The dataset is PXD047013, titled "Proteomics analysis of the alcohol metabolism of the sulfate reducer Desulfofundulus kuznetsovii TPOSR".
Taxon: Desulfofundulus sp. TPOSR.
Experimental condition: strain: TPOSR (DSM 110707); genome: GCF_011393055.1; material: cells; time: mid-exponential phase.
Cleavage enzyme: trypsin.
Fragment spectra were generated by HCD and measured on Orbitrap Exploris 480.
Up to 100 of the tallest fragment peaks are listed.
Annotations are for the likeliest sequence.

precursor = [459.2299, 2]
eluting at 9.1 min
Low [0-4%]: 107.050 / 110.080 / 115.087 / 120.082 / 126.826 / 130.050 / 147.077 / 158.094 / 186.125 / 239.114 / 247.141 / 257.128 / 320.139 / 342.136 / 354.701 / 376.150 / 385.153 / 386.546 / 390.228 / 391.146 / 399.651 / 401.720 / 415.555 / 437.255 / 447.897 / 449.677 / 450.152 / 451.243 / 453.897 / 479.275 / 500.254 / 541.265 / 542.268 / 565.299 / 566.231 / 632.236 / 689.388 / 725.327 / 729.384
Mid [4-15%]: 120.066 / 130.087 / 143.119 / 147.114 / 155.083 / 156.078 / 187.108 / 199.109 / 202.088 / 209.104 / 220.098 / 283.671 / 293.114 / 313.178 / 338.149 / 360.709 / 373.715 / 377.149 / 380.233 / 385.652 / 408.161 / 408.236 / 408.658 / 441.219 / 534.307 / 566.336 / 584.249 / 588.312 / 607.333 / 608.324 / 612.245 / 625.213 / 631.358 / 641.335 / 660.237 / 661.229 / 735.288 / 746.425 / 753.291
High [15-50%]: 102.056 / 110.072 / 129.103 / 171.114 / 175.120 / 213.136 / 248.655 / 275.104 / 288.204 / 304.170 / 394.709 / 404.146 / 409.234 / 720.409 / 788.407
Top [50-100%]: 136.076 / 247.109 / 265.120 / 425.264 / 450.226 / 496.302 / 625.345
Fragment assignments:
- 175.12: y1
- 288.20: y2
- 425.26: y3
- 496.30: y4
- 248.66: y4^2
- 625.35: y5
- 313.18: y5^2
- 788.41: y6
- 394.71: y6^2
- 293.11: b2
- 158.09: y1-NH3
- 408.24: y3-NH3
- 479.28: y4-NH3
- 607.33: y5-H2O
- 608.32: y5-NH3
- 304.17: y5-H2O^2
- 275.10: b2-H2O
- 404.15: b3-H2O
- 612.25: b5-H2O
- 725.33: b6-H2O
- 102.06: a1
- 265.12: a2
- 450.23: prec-H2O^2
- 209.10: internal-AH
- 320.14: internal-EAH-H2O
- 338.15: internal-EAH
- 110.07: immonium H
- 136.08: immonium Y
Sequence: EYEAHIR
Certainty: 0.99
Modifications: none
Calculated monoisotopic mass: 916.4403 Da
Mass error: +5.4 ppm
Matched intensity: 63%
Precursor neutral mass: 916.445 Da
Cleavage: one end was not made by the enzyme
Order not fixed by the main ion series: none